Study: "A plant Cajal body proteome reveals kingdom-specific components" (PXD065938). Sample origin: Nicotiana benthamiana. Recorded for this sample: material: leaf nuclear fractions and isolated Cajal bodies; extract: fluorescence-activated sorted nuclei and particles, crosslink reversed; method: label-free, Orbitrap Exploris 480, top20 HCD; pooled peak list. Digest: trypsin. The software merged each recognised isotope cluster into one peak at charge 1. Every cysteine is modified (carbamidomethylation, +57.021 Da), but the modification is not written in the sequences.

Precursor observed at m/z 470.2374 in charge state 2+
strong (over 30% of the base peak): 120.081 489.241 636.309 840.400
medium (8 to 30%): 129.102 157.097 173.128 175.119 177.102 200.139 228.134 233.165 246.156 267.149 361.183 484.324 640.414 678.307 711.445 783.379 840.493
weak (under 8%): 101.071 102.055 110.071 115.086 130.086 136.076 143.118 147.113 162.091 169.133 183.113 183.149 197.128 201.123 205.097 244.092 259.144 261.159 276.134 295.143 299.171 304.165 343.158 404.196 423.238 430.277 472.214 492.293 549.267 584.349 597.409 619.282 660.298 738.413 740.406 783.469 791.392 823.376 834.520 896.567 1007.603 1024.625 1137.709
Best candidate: VGFFQDAR (very strong)
Calculated mass: 938.4610 Da
Precursor mass error: -0.8 ppm
Share of listed intensity explained: 67%
Bonds covered: 7 of 7
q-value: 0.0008
Precursor neutral mass: 938.460 Da
Stretches of unproven order: none
Annotated peaks: 101.071 immonium Q | 120.081 immonium F | 129.102 a2+ | 157.097 b2+ | 175.119 y1+ | 177.102 int GF-CO | 205.097 int GF | 244.092 int QD | 246.156 y2+ | 267.149 int FF-CO | 276.134 int FQ | 295.143 int FF | 304.165 b3+ | 361.183 y3+ | 472.214 y4-NH3+ | 489.241 y4+ | 619.282 y5-NH3+ | 636.309 y5+ | 783.379 y6+ | 823.376 y7-NH3+ | 840.400 y7+